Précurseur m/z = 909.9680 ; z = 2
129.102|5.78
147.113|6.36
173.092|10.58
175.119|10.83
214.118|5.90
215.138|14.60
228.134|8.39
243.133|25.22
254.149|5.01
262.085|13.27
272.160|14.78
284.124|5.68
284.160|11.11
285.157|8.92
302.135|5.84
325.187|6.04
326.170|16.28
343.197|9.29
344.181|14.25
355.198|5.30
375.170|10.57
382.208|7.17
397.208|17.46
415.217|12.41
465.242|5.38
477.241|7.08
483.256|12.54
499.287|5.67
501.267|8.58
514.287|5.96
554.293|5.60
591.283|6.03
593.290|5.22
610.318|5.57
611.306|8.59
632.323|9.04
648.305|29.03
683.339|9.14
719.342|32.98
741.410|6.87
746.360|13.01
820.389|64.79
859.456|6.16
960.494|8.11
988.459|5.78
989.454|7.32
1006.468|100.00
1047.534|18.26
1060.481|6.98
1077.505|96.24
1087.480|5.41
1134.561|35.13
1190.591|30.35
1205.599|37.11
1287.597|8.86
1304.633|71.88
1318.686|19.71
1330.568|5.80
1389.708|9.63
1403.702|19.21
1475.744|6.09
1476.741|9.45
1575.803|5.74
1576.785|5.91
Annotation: 147.11 = y1 +K, 632.32 = y5, 746.36 = y6 +N, 1047.53 = y9 +STL, 1134.56 = y10 +S, 1205.60 = y11 +A, 1318.69 = y12 +L, 1389.71 = y13 +A, 1476.74 = y14 +S, 343.20 = b4, 501.27 = b6 +SA, 859.46 = b10, 960.49 = b11 +T, 129.10 = y1-H2O, 325.19 = b4-H2O, 483.26 = b6-H2O, 254.15 = internal GIT-H2O, 272.16 = internal GIT
Call: AGITSALASSTLNNEELK (high)
PTMs: none; Chemical formula: C76H131N21O30; Precursor error: -8.6 ppm; Backbone bonds with an ion: 11 of 17; Protein match: Protein unc-13 homolog A (Unc13a, Q4KUS2); Observed mass: 1817.921 Da; Order taken from the database: A1-T4, N14-L17

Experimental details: Derived from Mus musculus. The sample: genotype: wild type. The peptides result from digestion with trypsin. Fragment spectra were generated by HCD and measured on Q Exactive Plus.